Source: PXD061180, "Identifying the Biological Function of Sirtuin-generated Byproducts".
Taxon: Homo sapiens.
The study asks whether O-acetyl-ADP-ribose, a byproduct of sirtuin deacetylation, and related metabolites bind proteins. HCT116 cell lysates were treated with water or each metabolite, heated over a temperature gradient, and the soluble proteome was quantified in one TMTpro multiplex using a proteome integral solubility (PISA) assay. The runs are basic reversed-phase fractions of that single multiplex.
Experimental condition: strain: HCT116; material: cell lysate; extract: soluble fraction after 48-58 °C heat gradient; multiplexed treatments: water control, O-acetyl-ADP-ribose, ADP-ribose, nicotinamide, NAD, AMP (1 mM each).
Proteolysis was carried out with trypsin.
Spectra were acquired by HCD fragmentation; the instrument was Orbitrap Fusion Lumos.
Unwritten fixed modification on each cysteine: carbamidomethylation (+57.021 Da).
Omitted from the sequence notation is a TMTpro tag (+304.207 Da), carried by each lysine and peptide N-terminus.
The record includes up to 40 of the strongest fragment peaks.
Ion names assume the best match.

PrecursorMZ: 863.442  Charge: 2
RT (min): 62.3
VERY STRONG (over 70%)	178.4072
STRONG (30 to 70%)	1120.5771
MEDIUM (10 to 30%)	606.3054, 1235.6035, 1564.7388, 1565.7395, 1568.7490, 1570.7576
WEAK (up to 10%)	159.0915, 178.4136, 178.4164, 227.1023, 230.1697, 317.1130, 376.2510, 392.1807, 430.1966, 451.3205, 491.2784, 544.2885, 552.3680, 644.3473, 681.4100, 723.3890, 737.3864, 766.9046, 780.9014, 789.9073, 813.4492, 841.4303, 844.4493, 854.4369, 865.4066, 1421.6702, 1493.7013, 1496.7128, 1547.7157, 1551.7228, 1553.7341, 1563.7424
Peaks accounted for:
y7: 865.4066
y9: 1120.5771
y10: 1235.6035
b1: 376.2510
b2: 491.2784
b3: 606.3054
b7²⁺: 544.2885
b9²⁺: 644.3473
b10²⁺: 737.3864
b11²⁺: 780.9014
b5-NH3: 844.4493
prec-H2O²⁺: 854.4369
immonium W: 159.0915
Rank 1: ADDVRPEVTWSF
Confidence: 99%
Close rivals: nothing close
PTMs: only the fixed ones | Chemical formula: C72[13C]7H117N17[15N]2O24 | Calculated mass: 1724.8694 Da | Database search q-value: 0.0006 | From protein: Prostaglandin F2 receptor negative regulator (PTGFRN, Q9P2B2) | Taxon: Homo sapiens | Residues whose order the peaks leave open: V4-R5, P6-E7, V8-T9